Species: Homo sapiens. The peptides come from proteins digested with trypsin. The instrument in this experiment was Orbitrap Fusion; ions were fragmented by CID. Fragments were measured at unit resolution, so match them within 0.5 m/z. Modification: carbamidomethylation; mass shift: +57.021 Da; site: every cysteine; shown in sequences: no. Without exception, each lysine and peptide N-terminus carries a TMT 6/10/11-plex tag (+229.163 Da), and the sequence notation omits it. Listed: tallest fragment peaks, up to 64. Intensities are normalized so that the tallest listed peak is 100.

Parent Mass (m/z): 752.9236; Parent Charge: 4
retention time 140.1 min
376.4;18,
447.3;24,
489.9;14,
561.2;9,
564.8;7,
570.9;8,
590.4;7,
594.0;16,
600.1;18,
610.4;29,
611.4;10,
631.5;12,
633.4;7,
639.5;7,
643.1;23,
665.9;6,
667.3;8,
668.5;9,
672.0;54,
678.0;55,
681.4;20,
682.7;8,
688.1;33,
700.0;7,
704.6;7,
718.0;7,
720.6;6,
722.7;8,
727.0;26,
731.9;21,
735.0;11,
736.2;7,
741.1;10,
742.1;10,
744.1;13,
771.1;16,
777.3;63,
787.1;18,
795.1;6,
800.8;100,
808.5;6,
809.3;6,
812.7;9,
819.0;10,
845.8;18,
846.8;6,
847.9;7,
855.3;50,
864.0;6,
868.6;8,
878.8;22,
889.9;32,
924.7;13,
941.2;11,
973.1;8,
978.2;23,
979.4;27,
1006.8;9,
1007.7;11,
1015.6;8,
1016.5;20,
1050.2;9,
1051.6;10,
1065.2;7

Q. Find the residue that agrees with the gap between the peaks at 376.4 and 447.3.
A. The gap equals 70.9 and corresponds to alanine (A), which has a residue mass of 71.0.

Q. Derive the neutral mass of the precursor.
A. Neutral mass: 3007.665 Da; formula: (m/z − 1.00728) × 4.

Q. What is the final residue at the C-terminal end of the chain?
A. The residue is lysine (K).

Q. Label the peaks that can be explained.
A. 376.4 [y1 +K], 447.3 [y2 +A], 610.4 [y3 +Y], 681.4 [y4 +A], 489.9 [y7++ +PEA], 631.5 [b7++], 688.1 [b8++ +I], 787.1 [b10++ +PT], 855.3 [b11++ +H], 678.0 [b14+++ +SFS], 800.8 [b18+++], 611.4 [y3 iso1]

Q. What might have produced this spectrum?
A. FIVGKEEIPTHSFSPEAAYAK
Probability correct: 99%

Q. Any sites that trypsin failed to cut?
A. Missed sites: 1, after K5.

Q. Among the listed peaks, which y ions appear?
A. y1, y2, y3, y4 and y7.